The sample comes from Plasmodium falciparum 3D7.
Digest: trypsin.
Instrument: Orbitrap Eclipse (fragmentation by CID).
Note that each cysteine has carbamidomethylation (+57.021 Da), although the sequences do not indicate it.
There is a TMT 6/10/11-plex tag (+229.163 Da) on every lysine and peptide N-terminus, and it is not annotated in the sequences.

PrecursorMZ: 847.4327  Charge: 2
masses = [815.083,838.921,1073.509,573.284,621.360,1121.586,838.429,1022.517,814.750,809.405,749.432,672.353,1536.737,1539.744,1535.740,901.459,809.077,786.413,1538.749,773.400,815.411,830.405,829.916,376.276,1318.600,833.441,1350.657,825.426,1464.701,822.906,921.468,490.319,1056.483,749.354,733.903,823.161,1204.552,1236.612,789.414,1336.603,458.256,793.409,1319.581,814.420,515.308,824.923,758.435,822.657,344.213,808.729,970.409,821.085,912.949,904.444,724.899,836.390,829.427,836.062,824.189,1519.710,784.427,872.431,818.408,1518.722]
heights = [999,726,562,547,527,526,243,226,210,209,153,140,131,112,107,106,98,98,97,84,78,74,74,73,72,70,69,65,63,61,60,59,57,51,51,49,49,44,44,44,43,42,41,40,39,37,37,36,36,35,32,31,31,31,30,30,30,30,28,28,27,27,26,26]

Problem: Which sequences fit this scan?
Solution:
1) NNDVTQGDMNK (prob. 99%)

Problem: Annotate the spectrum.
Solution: y1 (376.276) | y2 (490.319) | y3 (621.360) | y5 (793.409) | y6 (921.468) | y7 (1022.517) | y8 (1121.586) | y9 (1236.612) | y10 (1350.657) | b1 (344.213) | b2 (458.256) | b3 (573.284) | b4 (672.353) | b5 (773.400) | b6 (901.459) | b8 (1073.509) | b9 (1204.552) | b10 (1318.600) | y6-17 (904.444) | b8-17 (1056.483) | p-18^2 (838.429) | p-17^2 (838.921)

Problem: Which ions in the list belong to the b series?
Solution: b1, b2, b3, b4, b5, b6, b8, b9 and b10.

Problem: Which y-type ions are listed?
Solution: y1, y2, y3, y5, y6, y7, y8, y9 and y10.